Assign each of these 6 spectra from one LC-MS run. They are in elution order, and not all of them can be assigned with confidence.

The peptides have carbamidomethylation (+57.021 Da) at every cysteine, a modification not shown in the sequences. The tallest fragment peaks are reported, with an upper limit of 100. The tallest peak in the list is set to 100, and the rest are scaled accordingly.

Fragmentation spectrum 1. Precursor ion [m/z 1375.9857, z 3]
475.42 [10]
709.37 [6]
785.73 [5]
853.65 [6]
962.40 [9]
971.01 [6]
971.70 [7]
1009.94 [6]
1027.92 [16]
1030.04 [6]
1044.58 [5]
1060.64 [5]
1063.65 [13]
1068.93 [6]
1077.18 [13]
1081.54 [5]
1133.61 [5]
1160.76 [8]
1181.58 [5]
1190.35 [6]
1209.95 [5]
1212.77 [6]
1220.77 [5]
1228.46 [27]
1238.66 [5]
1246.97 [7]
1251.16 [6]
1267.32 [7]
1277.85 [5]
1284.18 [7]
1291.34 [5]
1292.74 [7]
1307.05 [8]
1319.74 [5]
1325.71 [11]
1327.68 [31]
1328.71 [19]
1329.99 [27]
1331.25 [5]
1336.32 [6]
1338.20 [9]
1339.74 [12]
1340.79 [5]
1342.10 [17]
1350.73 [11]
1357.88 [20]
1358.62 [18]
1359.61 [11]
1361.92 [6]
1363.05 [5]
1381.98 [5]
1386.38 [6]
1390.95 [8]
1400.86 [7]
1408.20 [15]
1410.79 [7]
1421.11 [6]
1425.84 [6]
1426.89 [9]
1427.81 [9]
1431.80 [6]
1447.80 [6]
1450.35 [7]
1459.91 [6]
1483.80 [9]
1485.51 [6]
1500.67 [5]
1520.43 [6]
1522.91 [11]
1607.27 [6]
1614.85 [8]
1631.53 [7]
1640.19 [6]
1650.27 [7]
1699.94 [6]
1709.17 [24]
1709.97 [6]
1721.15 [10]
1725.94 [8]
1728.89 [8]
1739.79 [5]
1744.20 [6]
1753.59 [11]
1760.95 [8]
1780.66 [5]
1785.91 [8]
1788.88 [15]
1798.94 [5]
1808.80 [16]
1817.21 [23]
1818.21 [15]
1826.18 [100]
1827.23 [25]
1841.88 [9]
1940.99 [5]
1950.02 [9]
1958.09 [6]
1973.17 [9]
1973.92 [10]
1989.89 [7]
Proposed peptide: EWYQQTHEQQQQLNVLVLASSSTVVM[Oxidation]QDESFPACK picked at isotope +1
Reliability: 0.95
Measured neutral mass: 4124.935 Da (M+1 peak)
Peaks accounted for:
mz,ion
475.42,y4
709.37,y6
1081.54,y9
1228.46,y10
1327.68,y11
1426.89,y12
1788.88,y16
1973.17,y18
1358.62,b10
1841.88,b14
1940.99,b15
971.01,b15^2+
1077.18,b17^2+
1522.91,b26^2+
1709.17,b29^2+
1826.18,b31^2+
1063.65,y9-H2O
1614.85,y14 or b12
1328.71,y11 isotope
1359.61,b10 isotope
1427.81,y12 isotope

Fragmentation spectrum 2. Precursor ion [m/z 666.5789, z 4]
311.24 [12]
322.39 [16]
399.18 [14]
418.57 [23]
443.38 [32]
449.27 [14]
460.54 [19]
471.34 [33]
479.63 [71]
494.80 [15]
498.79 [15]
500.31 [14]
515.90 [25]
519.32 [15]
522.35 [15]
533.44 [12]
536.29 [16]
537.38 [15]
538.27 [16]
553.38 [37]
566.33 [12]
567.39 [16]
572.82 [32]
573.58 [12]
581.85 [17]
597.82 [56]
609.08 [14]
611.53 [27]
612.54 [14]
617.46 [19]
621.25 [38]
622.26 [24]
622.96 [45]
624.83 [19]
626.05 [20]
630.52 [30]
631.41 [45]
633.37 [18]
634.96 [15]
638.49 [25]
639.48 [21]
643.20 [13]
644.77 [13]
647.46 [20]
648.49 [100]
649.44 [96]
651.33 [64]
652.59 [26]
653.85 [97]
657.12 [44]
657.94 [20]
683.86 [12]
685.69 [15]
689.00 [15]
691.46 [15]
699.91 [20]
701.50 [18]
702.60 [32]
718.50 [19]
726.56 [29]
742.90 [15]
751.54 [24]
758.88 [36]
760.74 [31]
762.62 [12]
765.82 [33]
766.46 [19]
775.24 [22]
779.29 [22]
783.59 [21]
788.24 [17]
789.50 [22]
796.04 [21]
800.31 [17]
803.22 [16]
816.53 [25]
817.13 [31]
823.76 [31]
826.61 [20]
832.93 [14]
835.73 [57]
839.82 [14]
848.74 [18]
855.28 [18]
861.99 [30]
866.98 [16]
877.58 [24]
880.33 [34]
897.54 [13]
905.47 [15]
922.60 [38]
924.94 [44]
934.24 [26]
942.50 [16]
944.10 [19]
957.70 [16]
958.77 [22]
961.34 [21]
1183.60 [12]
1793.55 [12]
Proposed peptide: LSLESEGANEGATAAPELSALEEAFR picked at isotope +1
Reliability: 0.90
Measured neutral mass: 2662.286 Da (M+1 peak)
Peaks accounted for:
mz,ion
322.39,y2
522.35,y4
651.33,y5
835.73,y7
418.57,y7^2+
922.60,y8
702.60,y13^2+
817.13,y16^2+
443.38,b4
630.52,b13^2+
701.50,b15^2+
633.37,y5-H2O
657.12,b14-H2O^2+
631.41,y11^2+ or a6
905.47,y8-NH3 or b19-H2O^2+

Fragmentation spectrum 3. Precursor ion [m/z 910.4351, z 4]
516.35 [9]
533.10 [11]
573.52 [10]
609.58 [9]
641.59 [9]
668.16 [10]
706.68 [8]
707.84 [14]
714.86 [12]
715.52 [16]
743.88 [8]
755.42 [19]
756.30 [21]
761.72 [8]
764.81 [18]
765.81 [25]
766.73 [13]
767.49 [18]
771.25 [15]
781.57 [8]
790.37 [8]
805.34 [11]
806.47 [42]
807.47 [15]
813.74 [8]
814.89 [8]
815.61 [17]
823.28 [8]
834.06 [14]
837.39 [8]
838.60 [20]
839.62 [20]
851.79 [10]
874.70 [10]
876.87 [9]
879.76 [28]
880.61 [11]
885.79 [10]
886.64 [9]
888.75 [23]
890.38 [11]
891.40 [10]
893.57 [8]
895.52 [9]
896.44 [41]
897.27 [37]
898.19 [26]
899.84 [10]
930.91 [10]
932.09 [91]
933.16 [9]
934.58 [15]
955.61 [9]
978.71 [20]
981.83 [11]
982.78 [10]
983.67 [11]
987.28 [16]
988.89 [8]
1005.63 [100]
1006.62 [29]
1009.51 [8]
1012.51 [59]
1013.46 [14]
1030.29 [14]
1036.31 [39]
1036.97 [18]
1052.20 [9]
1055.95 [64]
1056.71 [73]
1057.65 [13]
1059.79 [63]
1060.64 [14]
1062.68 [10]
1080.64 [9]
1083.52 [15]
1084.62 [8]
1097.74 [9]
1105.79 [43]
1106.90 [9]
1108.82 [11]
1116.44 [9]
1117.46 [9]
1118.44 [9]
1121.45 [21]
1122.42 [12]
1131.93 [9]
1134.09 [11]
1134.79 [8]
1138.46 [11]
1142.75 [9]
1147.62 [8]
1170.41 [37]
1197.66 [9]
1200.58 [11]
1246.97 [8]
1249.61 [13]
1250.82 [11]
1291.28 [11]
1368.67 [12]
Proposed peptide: FENAAAGNKPEAVEVTFADFDGVLYHISNPN[Deamidated]GDK picked at isotope +1
Reliability: 0.75
Measured neutral mass: 3637.711 Da (M+1 peak)
Peaks accounted for:
mz,ion
896.44,y16^2+
932.09,y17^2+
1005.63,y18^2+
1055.95,y19^2+
1105.79,y20^2+
1170.41,y21^2+
837.39,y23^3+
1012.51,y28^3+
1059.79,y30^3+
533.10,b5
1200.58,b12
888.75,b17^2+

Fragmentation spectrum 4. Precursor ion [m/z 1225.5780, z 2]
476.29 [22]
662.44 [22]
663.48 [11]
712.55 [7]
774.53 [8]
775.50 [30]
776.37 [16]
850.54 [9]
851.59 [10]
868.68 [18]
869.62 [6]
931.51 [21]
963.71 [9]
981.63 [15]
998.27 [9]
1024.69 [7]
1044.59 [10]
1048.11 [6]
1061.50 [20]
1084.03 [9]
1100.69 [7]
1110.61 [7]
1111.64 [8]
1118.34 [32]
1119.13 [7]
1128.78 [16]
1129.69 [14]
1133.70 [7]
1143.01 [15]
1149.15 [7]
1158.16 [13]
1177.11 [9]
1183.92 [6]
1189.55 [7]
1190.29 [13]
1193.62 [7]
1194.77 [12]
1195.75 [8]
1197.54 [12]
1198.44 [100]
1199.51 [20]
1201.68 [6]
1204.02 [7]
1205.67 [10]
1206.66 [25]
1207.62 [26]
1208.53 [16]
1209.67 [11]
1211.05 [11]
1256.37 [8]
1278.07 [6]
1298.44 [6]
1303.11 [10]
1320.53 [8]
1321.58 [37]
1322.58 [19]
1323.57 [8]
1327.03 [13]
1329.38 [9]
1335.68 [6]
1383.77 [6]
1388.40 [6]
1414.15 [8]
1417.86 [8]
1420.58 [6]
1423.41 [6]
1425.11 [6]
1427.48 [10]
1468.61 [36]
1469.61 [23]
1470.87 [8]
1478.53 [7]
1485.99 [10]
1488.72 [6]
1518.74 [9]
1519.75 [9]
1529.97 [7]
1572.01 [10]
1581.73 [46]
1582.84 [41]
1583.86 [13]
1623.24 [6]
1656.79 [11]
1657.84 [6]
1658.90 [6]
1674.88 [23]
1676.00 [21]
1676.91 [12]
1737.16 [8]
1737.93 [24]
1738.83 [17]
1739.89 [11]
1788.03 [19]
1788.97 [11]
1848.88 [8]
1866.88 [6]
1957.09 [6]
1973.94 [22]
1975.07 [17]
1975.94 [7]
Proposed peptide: DVLGQAQGVLFDCDGVLWN[Deamidated]GER picked at isotope +1
Reliability: 0.90
Measured neutral mass: 2449.141 Da (M+1 peak)
Peaks accounted for:
mz,ion
476.29,y4
662.44,y5
775.50,y6
931.51,y8
1206.66,y10
1321.58,y11
1468.61,y12
1581.73,y13
1737.93,y15
1061.50,y19^2+
1118.34,y20^2+
712.55,b7
868.68,b9
981.63,b10
1128.78,b11
1518.74,b14
1674.88,b16
1788.03,b17
1973.94,b18
1189.55,y10-NH3
1848.88,y16-NH3
850.54,b9-H2O
851.59,b9-NH3
963.71,b10-H2O
1110.61,b11-H2O
1111.64,b11-NH3
1656.79,b16-H2O
1957.09,b18-NH3
1100.69,a11
663.48,y5 isotope
776.37,y6 isotope
1322.58,y11 isotope
1469.61,y12 isotope
1519.75,b14 isotope
1582.84,y13 isotope
1676.00,b16 isotope
1738.83,y15 isotope
1788.97,b17 isotope
1975.07,b18 isotope

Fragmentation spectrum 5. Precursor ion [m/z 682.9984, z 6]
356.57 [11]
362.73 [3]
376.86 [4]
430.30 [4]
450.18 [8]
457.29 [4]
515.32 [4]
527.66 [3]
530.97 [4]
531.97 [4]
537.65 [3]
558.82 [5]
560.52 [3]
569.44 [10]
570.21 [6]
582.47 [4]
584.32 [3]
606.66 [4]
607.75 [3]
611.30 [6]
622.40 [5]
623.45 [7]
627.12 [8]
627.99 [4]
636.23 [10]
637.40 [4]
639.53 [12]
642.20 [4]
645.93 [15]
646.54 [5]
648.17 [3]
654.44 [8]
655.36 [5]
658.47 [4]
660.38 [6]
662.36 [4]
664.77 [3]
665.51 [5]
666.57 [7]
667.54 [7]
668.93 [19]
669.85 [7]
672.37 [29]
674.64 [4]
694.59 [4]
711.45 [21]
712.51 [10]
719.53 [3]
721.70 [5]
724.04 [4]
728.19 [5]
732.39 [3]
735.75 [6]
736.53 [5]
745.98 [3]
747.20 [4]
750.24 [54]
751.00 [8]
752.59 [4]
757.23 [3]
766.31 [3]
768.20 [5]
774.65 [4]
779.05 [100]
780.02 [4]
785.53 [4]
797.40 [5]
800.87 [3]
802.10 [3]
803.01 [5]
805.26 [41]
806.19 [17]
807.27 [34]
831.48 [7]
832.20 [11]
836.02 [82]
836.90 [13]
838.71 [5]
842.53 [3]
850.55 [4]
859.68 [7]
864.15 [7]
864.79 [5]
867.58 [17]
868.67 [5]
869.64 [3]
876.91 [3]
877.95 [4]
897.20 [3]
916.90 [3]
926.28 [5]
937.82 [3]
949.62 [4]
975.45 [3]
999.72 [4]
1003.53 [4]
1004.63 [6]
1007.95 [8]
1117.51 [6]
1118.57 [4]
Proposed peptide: LANVQLLDIDGGFVHSDGAISCHDMFDFLHLTGGGYAK picked at isotope +2
Reliability: 0.60
Measured neutral mass: 4091.947 Da (M+2 peak)
Peaks accounted for:
mz,ion
779.05,y14^2+
639.53,b6
752.59,b7
867.58,b8
636.23,y7-NH3
637.40,y7-NH3 isotope
868.67,b8 isotope

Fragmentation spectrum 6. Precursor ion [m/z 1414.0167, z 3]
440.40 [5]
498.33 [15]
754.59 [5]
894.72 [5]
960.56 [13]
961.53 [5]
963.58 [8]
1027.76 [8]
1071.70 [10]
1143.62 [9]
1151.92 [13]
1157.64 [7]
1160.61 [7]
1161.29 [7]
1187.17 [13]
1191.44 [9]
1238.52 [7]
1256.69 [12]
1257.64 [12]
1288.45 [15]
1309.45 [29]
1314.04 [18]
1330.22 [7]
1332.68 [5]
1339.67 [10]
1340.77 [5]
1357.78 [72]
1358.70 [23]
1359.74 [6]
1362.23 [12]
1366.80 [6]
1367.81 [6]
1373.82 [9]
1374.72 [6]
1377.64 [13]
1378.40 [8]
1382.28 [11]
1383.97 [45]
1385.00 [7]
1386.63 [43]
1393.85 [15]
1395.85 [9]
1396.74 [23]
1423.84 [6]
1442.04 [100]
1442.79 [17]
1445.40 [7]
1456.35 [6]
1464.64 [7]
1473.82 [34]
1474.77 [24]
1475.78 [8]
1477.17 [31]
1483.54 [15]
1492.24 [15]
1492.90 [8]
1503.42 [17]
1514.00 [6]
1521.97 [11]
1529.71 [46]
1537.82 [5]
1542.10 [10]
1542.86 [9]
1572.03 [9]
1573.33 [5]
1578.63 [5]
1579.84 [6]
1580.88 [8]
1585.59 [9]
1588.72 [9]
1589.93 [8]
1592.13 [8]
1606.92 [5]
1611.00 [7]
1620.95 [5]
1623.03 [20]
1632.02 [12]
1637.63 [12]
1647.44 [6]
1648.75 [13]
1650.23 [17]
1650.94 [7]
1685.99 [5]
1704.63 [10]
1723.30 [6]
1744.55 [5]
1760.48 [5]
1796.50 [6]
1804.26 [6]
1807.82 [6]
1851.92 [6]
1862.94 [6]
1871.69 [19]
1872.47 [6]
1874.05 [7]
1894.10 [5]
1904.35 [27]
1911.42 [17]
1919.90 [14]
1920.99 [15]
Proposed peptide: DADFGTVHGAVSVTPPAPTLLSGEPWYPWYSWQ[Deamidated]QPPER
Reliability: 0.50
Also possible: DADFGTVHGAVSVTPPAPTLLSGEPWYPWYSWQQ[Deamidated]PPER [0.20]; DADFGTVHGAVSVTPPAPTLLSGEPWYPWYSWQQPPER picked at isotope +1 [0.10]
Measured neutral mass: 4239.028 Da
Peaks accounted for under the best match:
mz,ion
498.33,y4
1377.64,y10
1474.77,y11
1920.99,y14
1393.85,y23^2+
1442.04,y24^2+
1492.90,y25^2+
1314.04,y35^3+
1157.64,b12
1256.69,b13
1357.78,b14
1160.61,b24^2+
1383.97,b27^2+
1606.92,b30^2+
1650.23,b31^2+
1339.67,b14-H2O
1151.92,b24-H2O^2+
1862.94,b34-H2O^2+
1257.64,b13 isotope
1340.77,b14-H2O isotope
1358.70,b14 isotope
1475.78,y11 isotope

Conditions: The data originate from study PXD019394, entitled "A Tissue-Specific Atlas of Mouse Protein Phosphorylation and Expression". The specimen is from Mus musculus. Sample details: run type: fraction series; material: brain; extract: whole proteome, in-gel tryptic digest; fraction: 10. The protein sample was treated with trypsin for digestion. Spectra were recorded on LTQ Orbitrap using CID fragmentation. Fragment tolerance: 0.5 m/z.